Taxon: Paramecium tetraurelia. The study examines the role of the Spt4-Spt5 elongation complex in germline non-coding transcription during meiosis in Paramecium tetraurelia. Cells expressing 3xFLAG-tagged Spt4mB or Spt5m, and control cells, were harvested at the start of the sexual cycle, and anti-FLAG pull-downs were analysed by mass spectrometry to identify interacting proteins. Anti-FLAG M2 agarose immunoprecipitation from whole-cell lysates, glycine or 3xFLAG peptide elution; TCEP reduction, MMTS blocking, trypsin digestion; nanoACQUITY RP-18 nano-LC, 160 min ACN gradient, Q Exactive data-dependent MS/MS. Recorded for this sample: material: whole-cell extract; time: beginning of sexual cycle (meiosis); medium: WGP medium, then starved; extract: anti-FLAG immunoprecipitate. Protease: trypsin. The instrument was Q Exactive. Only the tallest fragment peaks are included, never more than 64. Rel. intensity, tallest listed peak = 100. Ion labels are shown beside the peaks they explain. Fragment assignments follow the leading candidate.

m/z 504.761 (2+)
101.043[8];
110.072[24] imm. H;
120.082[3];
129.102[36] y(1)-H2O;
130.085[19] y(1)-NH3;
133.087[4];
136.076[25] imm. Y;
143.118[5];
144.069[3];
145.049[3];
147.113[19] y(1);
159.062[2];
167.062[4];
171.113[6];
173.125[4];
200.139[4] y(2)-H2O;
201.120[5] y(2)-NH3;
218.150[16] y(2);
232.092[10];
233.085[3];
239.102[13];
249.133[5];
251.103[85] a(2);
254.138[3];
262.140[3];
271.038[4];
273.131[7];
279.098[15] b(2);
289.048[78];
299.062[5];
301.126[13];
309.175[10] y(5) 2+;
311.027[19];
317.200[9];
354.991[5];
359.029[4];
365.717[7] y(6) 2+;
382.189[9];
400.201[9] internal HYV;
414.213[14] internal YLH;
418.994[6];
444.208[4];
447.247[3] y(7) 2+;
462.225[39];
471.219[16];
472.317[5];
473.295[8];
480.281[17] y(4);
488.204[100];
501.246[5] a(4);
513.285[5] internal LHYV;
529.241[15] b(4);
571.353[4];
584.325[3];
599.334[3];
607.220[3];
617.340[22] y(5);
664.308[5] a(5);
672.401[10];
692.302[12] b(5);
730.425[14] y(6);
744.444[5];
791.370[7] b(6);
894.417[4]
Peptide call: DYLHYVAK (0.99)
Mods: none
Elemental formula: C48H69N11O13
Intensity explained: 47%
Bonds covered: 7 of 7
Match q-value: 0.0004